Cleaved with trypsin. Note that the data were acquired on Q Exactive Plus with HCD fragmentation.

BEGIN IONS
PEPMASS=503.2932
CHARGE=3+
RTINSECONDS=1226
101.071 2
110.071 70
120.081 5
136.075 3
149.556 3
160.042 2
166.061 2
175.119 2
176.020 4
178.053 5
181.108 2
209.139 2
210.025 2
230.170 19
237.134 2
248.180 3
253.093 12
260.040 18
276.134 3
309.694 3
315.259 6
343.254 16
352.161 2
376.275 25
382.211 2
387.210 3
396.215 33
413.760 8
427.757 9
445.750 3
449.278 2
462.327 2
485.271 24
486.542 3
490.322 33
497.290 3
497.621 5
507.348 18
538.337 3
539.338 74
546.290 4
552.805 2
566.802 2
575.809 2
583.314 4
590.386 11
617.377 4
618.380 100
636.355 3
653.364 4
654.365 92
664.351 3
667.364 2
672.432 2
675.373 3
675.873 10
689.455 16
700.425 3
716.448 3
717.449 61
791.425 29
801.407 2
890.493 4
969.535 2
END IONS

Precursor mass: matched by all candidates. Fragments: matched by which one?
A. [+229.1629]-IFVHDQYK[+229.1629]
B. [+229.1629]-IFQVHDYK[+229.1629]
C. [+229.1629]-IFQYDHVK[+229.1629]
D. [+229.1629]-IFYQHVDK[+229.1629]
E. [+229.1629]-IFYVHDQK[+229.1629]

[+229.1629]-IFQVHDYK[+229.1629], candidate B. Tally of matched b and y ions: 8 for A, 16 for B, 8 for C, 5 for D and 5 for E.

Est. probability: 99%
Assignments:
  101.071 imm Q
  110.071 imm H
  120.081 imm F
  136.075 imm Y
  209.139 int. VH-CO
  230.170 whole tag
  237.134 int. VH
  253.093 int. HD
  276.134 int. FQ
  315.259 a1
  343.254 b1
  352.161 int. VHD
  376.275 y1
  387.210 y4-H2O^2
  396.215 y4^2
  427.757 b5^2
  445.750 y5^2
  462.327 a2
  485.271 b6^2
  490.322 b2
  497.290 precursor-H2O^3
  497.621 precursor-NH3^3
  539.338 y2
  566.802 b7^2
  583.314 y7^2
  590.386 a3
  618.380 b3
  636.355 y3-H2O
  654.365 y3
  689.455 a4
  700.425 b4-NH3
  717.449 b4
  791.425 y4
  890.493 y5
  969.535 b6